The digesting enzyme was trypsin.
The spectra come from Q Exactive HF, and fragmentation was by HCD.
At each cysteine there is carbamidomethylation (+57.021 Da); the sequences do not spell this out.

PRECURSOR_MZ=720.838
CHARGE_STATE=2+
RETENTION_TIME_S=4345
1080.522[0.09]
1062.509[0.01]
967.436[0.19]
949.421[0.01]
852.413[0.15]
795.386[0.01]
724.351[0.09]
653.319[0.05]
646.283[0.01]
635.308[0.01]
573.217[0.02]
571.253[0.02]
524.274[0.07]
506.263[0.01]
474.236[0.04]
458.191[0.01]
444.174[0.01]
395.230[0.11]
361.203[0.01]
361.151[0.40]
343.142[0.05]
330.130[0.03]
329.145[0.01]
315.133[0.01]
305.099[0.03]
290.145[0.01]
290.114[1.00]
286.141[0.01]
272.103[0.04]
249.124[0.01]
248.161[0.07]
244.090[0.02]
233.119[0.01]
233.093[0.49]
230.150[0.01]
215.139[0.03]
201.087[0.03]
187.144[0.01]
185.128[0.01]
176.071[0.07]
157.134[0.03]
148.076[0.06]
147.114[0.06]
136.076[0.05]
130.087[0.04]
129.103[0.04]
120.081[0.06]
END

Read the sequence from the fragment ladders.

The neutral mass calculated from the precursor m/z 720.838 and charge 2+ is 1439.661 Da.

From a start of water plus a proton (19.018), the y ions read from the C-terminal end:
y1 147.114: +128.096 = K
y2 248.161: +101.047 = T
y3 395.230: +147.069 = F
y4 524.274: +129.044 = E
y5 653.319: +129.045 = E
y6 724.351: +71.032 = A
y7 795.386: +71.035 = A
y8 852.413: +57.027 = G
y9 967.436: +115.023 = D
y10 1080.522: +113.086 = L/I
From the final y ion to the full peptide (MH+): 360.15 = an unresolved gap

From a start of one proton (1.007), the b ions read from the N-terminal end:
b1 176.071: +175.064 = F with the terminal +27.99
b2 233.093: +57.022 = G
b3 290.114: +57.021 = G
b4 361.151: +71.037 = A
b5 474.236: +113.085 = L/I
b7 646.283: +172.047 = a mass that would fit D + G

Answer: the peptide is (fo)-FGGALDGAAEEFTK, with calculated mass 1439.657 Da. These steps cannot tell L from I.

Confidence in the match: good, 90%
Peak assignments: 120.081 is imm(F), 129.103 is y1-H2O, 130.087 is y1-NH3, 147.114 is y1, 148.076 is a1, 157.134 is internal-AL-CO, 176.071 is b1, 185.128 is internal-AL, 201.087 is internal-AE, 230.150 is y2-H2O, 233.093 is b2, 248.161 is y2, 249.124 is internal-FT, 272.103 is b3-H2O, 286.141 is internal-LDG, 290.114 is b3, 315.133 is internal-DGAA, 329.145 is internal-GAAE, 330.130 is internal-AEE, 343.142 is b4-H2O, 361.151 is b4, 395.230 is y3, 474.236 is b5, 506.263 is y4-H2O, 524.274 is y4, 571.253 is b6-H2O, 635.308 is y5-H2O, 646.283 is b7, 653.319 is y5, 724.351 is y6, 795.386 is y7, 852.413 is y8, 949.421 is y9-H2O, 967.436 is y9, 1062.509 is y10-H2O, 1080.522 is y10